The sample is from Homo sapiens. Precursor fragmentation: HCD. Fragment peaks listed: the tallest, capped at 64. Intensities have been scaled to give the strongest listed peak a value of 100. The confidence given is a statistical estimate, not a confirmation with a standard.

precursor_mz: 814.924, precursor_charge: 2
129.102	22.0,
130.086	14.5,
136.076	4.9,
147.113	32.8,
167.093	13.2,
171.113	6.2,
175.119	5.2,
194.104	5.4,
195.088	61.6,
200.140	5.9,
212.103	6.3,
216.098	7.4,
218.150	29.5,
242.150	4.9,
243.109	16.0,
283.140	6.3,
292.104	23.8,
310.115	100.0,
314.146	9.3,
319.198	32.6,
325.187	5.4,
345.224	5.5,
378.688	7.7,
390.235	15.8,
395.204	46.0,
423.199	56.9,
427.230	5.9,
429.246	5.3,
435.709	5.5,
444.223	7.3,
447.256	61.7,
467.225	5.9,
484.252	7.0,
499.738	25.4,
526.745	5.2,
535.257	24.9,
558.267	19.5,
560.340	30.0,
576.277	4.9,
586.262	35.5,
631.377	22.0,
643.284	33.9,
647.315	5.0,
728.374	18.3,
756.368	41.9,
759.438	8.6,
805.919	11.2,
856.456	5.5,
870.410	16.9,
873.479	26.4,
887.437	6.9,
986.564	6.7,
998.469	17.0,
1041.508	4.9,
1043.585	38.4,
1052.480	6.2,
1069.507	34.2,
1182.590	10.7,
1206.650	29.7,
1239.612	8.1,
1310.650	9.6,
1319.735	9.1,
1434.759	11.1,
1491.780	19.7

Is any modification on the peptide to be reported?
No, there is none to report.

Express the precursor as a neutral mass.
(m/z − 1.00728) × 2 = 1627.833 Da.

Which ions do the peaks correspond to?
129.102 = y_1-H2O | 130.086 = y_1-NH3 | 136.076 = Y immonium | 147.113 = y_1 | 167.093 = a_2 | 171.113 = GI internal | 195.088 = b_2 | 200.140 = y_2-H2O | 218.150 = y_2 | 242.150 = ALG internal | 243.109 = NQ internal | 292.104 = b_3-H2O | 310.115 = b_3 | 314.146 = NQA internal | 319.198 = y_3 | 390.235 = y_4 | 395.204 = a_4 | 423.199 = b_4 | 427.230 = INQA internal | 429.246 = y_5-H2O | 435.709 = b_8 2+ | 447.256 = y_5 | 499.738 = b_9 2+ | 526.745 = b_10-NH3 2+ | 535.257 = b_10 2+ | 558.267 = a_5 | 560.340 = y_6 | 586.262 = b_5 | 631.377 = y_7 | 643.284 = b_6 | 647.315 = b_13-NH3 2+ | 728.374 = a_7 | 756.368 = b_7 | 759.438 = y_8 | 805.919 = prec-H2O 2+ | 856.456 = y_9-NH3 | 870.410 = b_8 | 873.479 = y_9 | 986.564 = y_10 | 998.469 = b_9 | 1041.508 = a_10 | 1043.585 = y_11 | 1052.480 = b_10-NH3 | 1069.507 = b_10 | 1182.590 = b_11 | 1206.650 = y_12 | 1239.612 = b_12 | 1310.650 = b_13 | 1319.735 = y_13 | 1434.759 = y_14 | 1491.780 = y_15

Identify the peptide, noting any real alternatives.
HGDIYGINQALGATAK
Certainty: 99%

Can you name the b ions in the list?
b2, b3, b4, b5, b6, b7, b8, b9, b10, b11, b12 and b13.

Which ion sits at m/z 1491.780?
m/z 1491.780 corresponds to y_15, i.e. the last 15 residues (GDIYGINQALGATAK), charge 1+.